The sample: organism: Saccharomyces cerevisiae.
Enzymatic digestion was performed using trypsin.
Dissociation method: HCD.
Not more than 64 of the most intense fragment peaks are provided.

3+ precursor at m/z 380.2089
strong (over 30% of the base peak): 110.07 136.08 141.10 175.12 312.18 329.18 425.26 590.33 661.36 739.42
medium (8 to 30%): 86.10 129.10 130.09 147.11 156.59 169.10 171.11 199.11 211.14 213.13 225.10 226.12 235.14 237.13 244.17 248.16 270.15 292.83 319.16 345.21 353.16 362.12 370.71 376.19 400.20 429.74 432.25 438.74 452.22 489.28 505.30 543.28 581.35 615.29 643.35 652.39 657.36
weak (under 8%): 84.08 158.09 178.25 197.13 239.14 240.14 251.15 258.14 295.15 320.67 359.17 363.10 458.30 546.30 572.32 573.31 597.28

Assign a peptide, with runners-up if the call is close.
YVHSAGVIHR [99%]

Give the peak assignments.
- imm(L/I), 86.10
- imm(H), 110.07
- imm(Y), 136.08
- y2 2+, 156.59
- y1-NH3, 158.09
- y1, 175.12
- y3 2+, 213.13
- a2, 235.14
- y8 3+, 292.83
- y2-NH3, 295.15
- y2, 312.18
- internal HSAG, 353.16
- b3, 400.20
- y3, 425.26
- y8-H2O 2+, 429.74
- y8 2+, 438.74
- y5, 581.35
- b6-H2O, 597.28
- b6, 615.29
- y6, 652.39
- y7, 739.42